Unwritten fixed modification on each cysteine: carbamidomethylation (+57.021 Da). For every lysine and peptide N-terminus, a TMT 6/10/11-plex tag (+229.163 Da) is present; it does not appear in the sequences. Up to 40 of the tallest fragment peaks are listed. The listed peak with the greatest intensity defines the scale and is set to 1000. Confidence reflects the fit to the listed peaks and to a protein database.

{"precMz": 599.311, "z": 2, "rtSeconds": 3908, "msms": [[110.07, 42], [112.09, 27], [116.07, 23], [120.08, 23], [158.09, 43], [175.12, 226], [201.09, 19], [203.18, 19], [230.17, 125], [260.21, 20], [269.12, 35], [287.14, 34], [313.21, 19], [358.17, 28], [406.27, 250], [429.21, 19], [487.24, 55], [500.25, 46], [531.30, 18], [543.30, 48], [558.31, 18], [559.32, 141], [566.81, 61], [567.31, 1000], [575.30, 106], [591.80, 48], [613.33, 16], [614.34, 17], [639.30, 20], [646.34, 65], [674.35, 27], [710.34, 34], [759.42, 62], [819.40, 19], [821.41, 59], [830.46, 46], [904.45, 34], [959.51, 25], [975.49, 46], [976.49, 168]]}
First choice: M[Oxidation]FDALAER
Conf.: very strong, 99%
Molecular formula: C49[13C]4H85N12[15N]O16S
Residues whose order the peaks leave open: L5-E7
Explained peaks:
precursor-CH4SO++: 567.31
y(1): 175.12
y(5): 559.32
tag ion: 230.17
b(3)-CH4SO: 575.30
b(4)-CH4SO: 646.34
b(5)-CH4SO: 759.42
y(7): 821.41
b(6)-CH4SO: 830.46
y(1)-NH3: 158.09
b(4): 710.34
y(2)-NH3: 287.14
y(3)-NH3: 358.17
immonium R-NH3: 112.09
y(6): 674.35
b(7)-CH4SO: 959.51
immonium F: 120.08
b(3): 639.30

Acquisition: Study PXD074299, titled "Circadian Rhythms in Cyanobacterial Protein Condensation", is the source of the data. Species: Synechococcus elongatus PCC 7942 = FACHB-805. Sample details: strain: PCC 7942; time: dawn; extract: soluble supernatant fraction. Enzymatic digestion was performed using trypsin. Precursors were fragmented using HCD; instrument: Orbitrap Fusion Lumos.